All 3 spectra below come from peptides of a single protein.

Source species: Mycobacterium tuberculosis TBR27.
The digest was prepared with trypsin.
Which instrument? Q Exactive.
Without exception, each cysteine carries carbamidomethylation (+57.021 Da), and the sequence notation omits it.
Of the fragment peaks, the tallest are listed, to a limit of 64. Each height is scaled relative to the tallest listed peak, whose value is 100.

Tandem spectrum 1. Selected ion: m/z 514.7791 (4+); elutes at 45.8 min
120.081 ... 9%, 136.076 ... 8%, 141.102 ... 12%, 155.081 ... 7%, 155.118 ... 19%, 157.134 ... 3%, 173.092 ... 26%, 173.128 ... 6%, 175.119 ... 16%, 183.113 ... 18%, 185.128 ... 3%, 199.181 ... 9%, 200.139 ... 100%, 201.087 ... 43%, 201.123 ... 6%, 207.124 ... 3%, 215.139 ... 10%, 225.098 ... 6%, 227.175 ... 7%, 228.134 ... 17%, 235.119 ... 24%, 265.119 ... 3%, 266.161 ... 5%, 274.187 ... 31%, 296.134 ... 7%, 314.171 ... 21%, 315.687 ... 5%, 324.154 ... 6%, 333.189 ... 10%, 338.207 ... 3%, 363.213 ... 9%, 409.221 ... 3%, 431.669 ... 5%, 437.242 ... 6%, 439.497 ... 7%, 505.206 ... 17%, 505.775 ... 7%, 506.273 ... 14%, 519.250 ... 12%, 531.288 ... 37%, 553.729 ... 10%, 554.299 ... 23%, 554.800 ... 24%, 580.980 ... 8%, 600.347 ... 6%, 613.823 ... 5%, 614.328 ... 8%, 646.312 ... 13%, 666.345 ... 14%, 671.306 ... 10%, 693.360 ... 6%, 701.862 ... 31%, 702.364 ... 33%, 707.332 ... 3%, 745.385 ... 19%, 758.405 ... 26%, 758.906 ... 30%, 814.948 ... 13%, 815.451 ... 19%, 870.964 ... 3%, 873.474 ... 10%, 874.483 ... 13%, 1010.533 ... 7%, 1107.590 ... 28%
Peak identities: int(IA-CO) at 157.134, int(AE-CO) at 173.092, y1 at 175.119, int(IA) at 185.128, int(LL-CO) at 199.181, a2 at 200.139, int(AE) at 201.087, int(HP-CO) at 207.124, int(SH) at 225.098, int(LL) at 227.175, b2 at 228.134, int(HP) at 235.119, int(HK) at 266.161, y2 at 274.187, int(ASH) at 296.134, int(IAE) at 314.171, int(PHK) at 363.213, int(LASH) at 409.221, y8^2 at 437.242, y9^2 at 505.775, y5 at 531.288, y10^2 at 554.299, y10^2 13C at 554.800, y11-H2O^2 at 613.823, y6 at 646.312, y12^2 at 666.345, y13^2 at 701.862, y13^2 13C at 702.364, y7 at 745.385, y14^2 at 758.405, y14^2 13C at 758.906, y15^2 at 814.948, y15^2 13C at 815.451, y16-NH3^2 at 870.964, y8 at 873.474, y9 at 1010.533, y10 at 1107.590
Best hit: NIAELLASHPHKVDGAEVR 99%

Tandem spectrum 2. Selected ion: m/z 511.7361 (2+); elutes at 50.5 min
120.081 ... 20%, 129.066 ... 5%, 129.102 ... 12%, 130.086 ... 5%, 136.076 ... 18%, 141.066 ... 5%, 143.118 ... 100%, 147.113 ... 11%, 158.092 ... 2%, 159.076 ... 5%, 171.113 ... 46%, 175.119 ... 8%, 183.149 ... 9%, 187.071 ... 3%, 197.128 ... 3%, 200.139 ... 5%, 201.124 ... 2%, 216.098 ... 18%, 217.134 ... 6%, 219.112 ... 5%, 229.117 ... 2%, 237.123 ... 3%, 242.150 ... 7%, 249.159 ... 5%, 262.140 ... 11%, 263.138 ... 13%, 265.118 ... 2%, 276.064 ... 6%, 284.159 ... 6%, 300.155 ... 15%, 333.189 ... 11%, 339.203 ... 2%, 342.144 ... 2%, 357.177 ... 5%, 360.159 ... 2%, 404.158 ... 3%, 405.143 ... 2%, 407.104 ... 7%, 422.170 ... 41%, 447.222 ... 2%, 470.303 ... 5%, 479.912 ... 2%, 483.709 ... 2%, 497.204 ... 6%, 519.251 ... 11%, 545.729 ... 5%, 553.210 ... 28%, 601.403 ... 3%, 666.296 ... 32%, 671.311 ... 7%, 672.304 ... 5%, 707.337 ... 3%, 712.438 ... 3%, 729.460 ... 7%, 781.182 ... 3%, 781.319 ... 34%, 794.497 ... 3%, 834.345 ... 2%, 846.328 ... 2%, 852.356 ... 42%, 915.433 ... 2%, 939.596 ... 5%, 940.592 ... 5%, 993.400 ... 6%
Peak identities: y1-H2O at 129.102, y1-NH3 at 130.086, a2 at 143.118, y1 at 147.113, int(AD-CO) at 159.076, b2 at 171.113, int(AD) at 187.071, int(DL-CO) at 201.124, int(DL) at 229.117, b3 at 242.150, y2 at 262.140, int(CD) at 276.064, int(LAD) at 300.155, b4 at 357.177, int(DLM) at 360.159, y3-H2O at 404.158, y3-NH3 at 405.143, int(MCD) at 407.104, y3 at 422.170, y4 at 553.210, y5 at 666.296, y6 at 781.319, y7-H2O at 834.345, y7 at 852.356
Best hit: GLADLMCDK 99%

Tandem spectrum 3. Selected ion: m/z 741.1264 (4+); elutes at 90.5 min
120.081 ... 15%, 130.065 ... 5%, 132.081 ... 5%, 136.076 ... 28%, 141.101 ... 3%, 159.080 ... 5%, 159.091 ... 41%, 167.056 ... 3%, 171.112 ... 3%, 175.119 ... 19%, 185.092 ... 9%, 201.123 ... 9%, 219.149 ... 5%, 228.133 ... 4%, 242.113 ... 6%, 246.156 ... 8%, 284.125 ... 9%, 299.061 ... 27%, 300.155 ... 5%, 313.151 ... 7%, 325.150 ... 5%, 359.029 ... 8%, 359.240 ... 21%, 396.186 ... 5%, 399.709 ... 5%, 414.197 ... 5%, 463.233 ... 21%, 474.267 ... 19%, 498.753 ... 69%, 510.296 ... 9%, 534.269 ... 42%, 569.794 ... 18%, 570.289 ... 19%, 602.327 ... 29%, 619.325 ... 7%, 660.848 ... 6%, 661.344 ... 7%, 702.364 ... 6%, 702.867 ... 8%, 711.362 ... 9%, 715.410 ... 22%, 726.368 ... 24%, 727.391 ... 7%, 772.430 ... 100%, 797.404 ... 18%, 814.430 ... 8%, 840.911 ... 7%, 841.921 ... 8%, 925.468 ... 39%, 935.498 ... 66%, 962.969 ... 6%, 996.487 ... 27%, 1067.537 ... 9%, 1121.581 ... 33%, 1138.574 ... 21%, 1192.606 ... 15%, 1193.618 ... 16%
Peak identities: imm. Y at 136.076, int(AS) at 159.080, imm. W at 159.091, int(GL) at 171.112, y1 at 175.119, int(VT) at 201.123, y2 at 246.156, int(PEG) at 284.125, int(EGL) at 300.155, y3 at 359.240, int(GLQD) at 414.197, y4 at 474.267, b5 at 510.296, y5 at 602.327, y6 at 715.410, b7 at 726.368, y7 at 772.430, b8 at 797.404, b9 at 925.468, y8 at 935.498, b11 at 1067.537, y9 at 1121.581, b12 at 1138.574, y10 at 1192.606, y10 13C at 1193.618
Best hit: LPEGLTDAQAAAVTTASATAWYGLQDLAR 98%

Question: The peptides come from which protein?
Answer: Mycocerosic acid synthase-like polyketide synthase (pks5, O53901).